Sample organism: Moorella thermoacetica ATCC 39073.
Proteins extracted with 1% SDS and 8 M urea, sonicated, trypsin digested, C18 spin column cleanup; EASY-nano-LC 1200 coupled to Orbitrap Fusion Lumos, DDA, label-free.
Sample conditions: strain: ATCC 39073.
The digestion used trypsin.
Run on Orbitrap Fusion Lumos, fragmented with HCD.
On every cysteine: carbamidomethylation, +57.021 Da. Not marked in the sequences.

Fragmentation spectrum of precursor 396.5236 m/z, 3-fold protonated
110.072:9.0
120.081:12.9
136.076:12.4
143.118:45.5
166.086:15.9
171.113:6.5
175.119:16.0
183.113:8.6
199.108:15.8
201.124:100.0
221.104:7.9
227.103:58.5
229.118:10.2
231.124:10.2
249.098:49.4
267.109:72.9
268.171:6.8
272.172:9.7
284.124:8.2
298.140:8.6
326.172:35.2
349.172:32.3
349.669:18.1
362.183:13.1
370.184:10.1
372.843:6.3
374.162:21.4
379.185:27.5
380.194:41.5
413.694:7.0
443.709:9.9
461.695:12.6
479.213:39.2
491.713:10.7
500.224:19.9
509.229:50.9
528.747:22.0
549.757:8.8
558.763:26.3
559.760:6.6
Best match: not identified
Precursor neutral mass: 1186.549 Da